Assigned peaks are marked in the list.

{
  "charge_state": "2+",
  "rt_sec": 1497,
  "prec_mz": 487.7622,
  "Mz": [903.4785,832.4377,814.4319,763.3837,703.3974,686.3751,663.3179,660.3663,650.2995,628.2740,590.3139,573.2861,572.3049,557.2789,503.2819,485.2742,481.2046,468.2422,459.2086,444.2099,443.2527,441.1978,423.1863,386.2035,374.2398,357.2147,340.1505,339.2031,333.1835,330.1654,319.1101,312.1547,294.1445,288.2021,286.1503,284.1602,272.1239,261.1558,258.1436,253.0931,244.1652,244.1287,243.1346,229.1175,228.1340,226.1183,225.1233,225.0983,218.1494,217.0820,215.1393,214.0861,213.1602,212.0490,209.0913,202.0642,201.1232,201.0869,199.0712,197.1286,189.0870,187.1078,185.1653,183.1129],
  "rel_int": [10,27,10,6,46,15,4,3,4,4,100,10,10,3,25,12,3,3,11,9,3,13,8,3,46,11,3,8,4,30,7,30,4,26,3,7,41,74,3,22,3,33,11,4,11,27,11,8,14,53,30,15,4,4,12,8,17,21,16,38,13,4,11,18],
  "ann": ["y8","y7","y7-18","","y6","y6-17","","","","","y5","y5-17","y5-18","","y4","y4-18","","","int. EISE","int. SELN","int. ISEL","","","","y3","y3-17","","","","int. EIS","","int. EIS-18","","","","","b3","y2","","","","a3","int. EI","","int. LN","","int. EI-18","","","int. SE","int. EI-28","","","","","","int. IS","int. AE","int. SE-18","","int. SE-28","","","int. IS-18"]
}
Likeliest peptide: AAEISELNK
Assignment confidence: 99%
Next best: none found
PTMs: none | Calculated monoisotopic mass: 973.5080 Da | Intensity explained: 72% | Backbone bonds with an ion: 7 of 8 | Protein: Dynein heavy chain (LMXM_28_0610, E9AZM2) | Protein's organism: Leishmania mexicana | Measured neutral mass: 973.510 Da

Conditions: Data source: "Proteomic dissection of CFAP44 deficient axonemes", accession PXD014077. This sample is of Leishmania mexicana MHOM/GT/2001/U1103 origin. Sample conditions: strain: MHOM/GT/2001/U1103 Cas9 T7; material: flagellar skeletons (axonemes) of promastigotes; genotype: parental (Cas9 T7); extract: detergent- and salt-insoluble flagellar skeleton fraction. The enzyme used for digestion was trypsin. Fragmentation: HCD; instrument: Q Exactive.